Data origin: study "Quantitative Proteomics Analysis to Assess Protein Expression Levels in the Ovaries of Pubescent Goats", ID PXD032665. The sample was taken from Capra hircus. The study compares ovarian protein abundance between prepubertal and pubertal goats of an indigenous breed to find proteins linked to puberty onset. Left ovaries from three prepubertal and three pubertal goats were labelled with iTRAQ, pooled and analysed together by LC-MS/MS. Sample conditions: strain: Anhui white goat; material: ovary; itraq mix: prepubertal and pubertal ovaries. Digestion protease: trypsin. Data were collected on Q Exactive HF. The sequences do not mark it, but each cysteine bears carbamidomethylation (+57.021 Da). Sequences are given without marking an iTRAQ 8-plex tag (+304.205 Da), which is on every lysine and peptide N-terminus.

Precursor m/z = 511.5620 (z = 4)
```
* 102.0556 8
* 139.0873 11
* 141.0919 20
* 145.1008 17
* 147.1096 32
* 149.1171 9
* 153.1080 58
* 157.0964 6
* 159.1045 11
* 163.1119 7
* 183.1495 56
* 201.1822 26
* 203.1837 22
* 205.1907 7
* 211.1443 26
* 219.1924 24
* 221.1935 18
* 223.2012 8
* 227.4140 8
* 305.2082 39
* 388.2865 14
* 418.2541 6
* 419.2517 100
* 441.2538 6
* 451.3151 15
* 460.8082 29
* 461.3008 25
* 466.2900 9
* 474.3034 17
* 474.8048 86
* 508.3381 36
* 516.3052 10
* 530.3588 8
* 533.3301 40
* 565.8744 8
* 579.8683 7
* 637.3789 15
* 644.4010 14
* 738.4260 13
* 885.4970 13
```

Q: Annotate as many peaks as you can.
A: 451.3151 = y_1; 508.3381 = y_2; 637.3789 = y_3; 738.4260 = y_4; 885.4970 = y_5; 419.2517 = b_1; 516.3052 = b_2; 474.8048 = b_3++; 579.8683 = b_5++; 466.2900 = b_3-NH3++; 644.4010 = b_6-H2O++; 102.0556 = immonium E; 305.2082 = whole tag

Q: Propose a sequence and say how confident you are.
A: NPKPIFTEGK 0.99

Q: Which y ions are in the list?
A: y1, y2, y3, y4 and y5.

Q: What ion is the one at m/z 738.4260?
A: The ion y_4 accounts for m/z 738.4260: the last 4 residues (TEGK), charge 1+.

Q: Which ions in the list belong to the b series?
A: b1, b2, b3 and b5.